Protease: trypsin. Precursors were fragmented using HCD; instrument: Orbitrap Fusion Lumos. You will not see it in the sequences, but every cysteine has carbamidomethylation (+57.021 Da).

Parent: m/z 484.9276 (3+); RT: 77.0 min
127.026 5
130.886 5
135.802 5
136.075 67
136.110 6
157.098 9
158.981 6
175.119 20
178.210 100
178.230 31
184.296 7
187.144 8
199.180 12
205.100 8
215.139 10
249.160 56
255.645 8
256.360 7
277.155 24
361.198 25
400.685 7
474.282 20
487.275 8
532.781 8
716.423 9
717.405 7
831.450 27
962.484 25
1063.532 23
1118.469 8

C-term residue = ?
It is arginine (R).

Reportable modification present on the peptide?
Yes. Mods: a diglycine remnant of ubiquitin on K7.

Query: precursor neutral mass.
A neutral mass of 1451.761 Da follows from (m/z − 1.00728) × 3.

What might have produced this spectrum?
YLLTMDK[+114.0429]LWR (confidence 99%)

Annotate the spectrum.
y1 +R at 175.12 | y2 +W at 361.20 | y3 +L at 474.28 | y4 +K[+114.0429] at 716.42 | y5 +D at 831.45 | y6 +M at 962.48 | y7 +T at 1063.53 | b2 +YL at 277.16 | a2 at 249.16 | internal LT-CO at 187.14 | internal LT at 215.14 | imm(Y) at 136.08

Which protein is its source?
SUMO-activating enzyme subunit 2 (UBA2, Q9UBT2), residues 265 to 274.

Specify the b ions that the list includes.
b2.

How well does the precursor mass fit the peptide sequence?
Error +1.0 ppm vs. calculated m/z 484.9271.